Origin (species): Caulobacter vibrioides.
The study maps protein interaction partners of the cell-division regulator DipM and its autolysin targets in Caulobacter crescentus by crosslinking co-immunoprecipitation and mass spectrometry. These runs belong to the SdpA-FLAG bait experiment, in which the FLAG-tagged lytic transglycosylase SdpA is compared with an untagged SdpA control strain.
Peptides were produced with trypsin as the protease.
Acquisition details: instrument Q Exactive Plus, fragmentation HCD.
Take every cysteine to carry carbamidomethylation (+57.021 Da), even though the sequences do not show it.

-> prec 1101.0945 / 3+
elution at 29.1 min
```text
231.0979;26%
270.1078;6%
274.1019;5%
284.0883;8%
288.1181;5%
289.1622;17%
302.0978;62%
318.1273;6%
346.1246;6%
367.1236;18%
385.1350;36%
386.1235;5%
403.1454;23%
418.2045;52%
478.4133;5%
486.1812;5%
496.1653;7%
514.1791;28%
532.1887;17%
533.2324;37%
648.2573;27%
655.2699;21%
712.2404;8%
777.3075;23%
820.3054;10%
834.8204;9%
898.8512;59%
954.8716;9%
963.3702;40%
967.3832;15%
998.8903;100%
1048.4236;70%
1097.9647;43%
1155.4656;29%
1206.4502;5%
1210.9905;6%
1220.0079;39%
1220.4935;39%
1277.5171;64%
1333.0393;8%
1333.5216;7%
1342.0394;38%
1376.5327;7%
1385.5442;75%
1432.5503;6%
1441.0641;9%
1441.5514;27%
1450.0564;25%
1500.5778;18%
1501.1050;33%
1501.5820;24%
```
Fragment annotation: 998.8903 (y19++) | 1385.5442 (y26++) | 1048.4236 (y20++) | 1277.5171 (y24++) | 302.0978 (b3) | 898.8512 (y17++) | 418.2045 (y4) | 1097.9647 (y21++) | 963.3702 (y18++) | 1342.0394 (y25++) | 533.2324 (y5) | 385.1350 (b4-H2O) | 1155.4656 (y22++) | 514.1791 (b5-H2O) | 648.2573 (y6) | 1441.5514 (y27-NH3++) | 231.0979 (internal-ET) | 1450.0564 (y27++) | 403.1454 (b4) | 777.3075 (y14++) | 655.2699 (y12++) | 1500.5778 (y28++) | 532.1887 (b5) | 289.1622 (y3) | 967.3832 (y9) | 820.3054 (y8) | 1441.0641 (y27-H2O++) | 834.8204 (y15++) | 284.0883 (b3-H2O) | 1333.5216 (y25-NH3++) | 1376.5327 (b13) | 270.1078 (internal-GET-H2O) | 346.1246 (internal-ESE) | 1210.9905 (y23-H2O++) | 318.1273 (internal-TES) | 274.1019 (a3) | 288.1181 (internal-GET)
Possible identities:
1. DGETESEDEDVVAEGADEDRGEFGDDDEGGR - 99%
Calculated mass: 3300.2570 Da
Intensity explained: 83%
Neutral mass: 3300.262 Da